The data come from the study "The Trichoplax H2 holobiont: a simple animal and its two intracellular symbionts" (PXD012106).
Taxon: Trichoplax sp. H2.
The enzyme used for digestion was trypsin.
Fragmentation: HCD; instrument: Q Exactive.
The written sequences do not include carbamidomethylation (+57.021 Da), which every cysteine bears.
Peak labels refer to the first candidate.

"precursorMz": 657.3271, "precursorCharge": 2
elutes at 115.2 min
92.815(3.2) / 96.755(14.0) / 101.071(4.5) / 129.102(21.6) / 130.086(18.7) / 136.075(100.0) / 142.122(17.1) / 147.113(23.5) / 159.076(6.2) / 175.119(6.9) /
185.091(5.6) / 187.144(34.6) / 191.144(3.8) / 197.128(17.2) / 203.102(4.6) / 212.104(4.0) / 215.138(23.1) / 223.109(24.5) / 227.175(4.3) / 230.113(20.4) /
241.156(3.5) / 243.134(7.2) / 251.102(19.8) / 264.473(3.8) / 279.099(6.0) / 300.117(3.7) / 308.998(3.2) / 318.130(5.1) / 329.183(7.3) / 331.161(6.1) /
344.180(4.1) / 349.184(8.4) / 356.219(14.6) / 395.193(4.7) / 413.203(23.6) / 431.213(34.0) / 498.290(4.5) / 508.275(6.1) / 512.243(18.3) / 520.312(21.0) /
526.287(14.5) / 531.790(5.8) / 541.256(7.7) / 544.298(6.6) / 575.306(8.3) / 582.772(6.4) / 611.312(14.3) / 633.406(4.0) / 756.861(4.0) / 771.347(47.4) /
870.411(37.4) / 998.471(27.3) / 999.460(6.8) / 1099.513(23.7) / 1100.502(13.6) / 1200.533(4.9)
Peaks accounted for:
175.119	y1 +R
349.184	y3 +SS
512.243	y4 +Y
611.312	y5 +V
771.347	y6 +C
870.411	y7 +V
998.471	y9 +GA
1099.513	y10 +T
215.138	b2 +IT
541.256	y10-H2O++
197.128	b2-H2O
187.144	a2
159.076	int TG
185.091	int TT-H2O
203.102	int TT
212.104	int TGA-H2O
223.109	int YS-CO
230.113	int TGA
251.102	int YS
329.183	int TGAV
331.161	int TTGA
136.075	immonium Y
Match: ITTGAVCVYSSR (99%)
Formula: C55H92N16O19S
Calculated monoisotopic mass: 1312.6445 Da
Mass error: -3.7 ppm
Share of listed intensity explained: 58%
Cleavages seen: 8 of 11
Observed mass: 1312.640 Da